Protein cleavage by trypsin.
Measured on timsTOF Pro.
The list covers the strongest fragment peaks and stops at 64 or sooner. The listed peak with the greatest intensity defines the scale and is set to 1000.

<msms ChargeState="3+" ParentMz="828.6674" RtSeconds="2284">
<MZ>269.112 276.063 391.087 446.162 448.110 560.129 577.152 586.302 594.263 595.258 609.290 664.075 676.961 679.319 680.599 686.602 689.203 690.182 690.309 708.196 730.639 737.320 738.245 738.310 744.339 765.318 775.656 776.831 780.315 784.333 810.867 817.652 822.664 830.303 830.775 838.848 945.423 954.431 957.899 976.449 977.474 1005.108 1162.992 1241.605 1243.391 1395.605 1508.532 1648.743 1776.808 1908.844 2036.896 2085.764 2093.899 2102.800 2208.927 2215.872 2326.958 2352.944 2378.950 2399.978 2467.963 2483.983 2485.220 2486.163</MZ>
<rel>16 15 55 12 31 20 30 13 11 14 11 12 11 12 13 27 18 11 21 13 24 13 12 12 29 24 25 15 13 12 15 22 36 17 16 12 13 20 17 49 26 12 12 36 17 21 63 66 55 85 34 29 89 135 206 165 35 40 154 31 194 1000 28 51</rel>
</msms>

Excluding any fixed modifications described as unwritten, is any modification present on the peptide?
Yes, it is modified: carbamidomethylation on C1 and carbamidomethylation on C15.

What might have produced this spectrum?
#1 C[Carbamidomethyl]DDGEMQYEDHKPIC[Carbamidomethyl]SHLYS (99%)

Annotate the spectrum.
  2483.98 precursor
  2208.93 y18
  2215.87 b18
  2378.95 b19
  2102.80 b17
  2093.90 y17
  1648.74 y13
  1508.53 b12
  391.09 b3
  1776.81 y14
  976.45 y8
  1241.61 y10
  822.66 precursor-H2O(3+)
  2036.90 y16
  448.11 b4
  577.15 b5
  2085.76 b17-NH3
  954.43 y15(2+)
  1243.39 b10
  269.11 y2
  276.06 b2
  708.20 b6
  945.42 y15-H2O(2+)
  690.18 b6-H2O

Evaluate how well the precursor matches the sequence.
Since the calculated m/z is 828.6682, the error works out to -1.0 ppm.

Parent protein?
Complement factor H (LOC106595673, A0ABM3CBC1, Salmo salar), residues 806 to 825 (other genes whose proteins hold it: 2).

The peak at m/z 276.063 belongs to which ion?
m/z 276.063 = b2; the first 2 residues (CD), charge 1+.